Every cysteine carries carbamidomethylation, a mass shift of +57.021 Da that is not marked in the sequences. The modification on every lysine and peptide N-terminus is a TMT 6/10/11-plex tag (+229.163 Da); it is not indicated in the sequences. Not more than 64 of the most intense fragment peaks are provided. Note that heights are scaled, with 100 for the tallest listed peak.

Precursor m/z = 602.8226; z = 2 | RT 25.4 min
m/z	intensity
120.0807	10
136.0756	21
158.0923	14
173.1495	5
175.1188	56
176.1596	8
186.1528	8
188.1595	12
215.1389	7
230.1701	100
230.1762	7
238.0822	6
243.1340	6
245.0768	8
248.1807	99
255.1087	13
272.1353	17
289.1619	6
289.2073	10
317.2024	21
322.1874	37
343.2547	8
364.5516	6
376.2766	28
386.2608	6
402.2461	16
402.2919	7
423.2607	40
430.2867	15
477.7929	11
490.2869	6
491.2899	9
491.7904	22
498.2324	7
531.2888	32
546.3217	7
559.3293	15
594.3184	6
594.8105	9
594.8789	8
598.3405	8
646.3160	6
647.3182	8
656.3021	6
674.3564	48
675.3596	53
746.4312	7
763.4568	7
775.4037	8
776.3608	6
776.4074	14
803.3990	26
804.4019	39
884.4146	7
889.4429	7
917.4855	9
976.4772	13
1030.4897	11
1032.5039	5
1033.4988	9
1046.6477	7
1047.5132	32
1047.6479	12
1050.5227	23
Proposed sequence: SIEDELNR
Certainty: 85%
Other possibilities: SLEDEINR, probability 10%
I/L variants: identical fragment masses.
PTMs: only the fixed ones
Elemental formula: C47[13C]4H86N13[15N]O19
Mass error: +0.7 ppm
Observed mass: 1203.631 Da
Marked peaks under the best match:
y1 175.1188
y2 289.1619
y3 402.2461
y4 531.2888
y5 646.3160
b1 317.2024
b2 430.2867
b3 559.3293
b4 674.3564
b5 803.3990
y1-NH3 158.0923
y2-NH3 272.1353
a1 289.2073
a2 402.2919
a5 775.4037
intact tag 230.1701

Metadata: The specimen is from Rattus norvegicus. Conditions of this sample: material: whole brain. The proteins had been digested by trypsin. The instrument was Orbitrap Fusion, and the fragmentation method was HCD.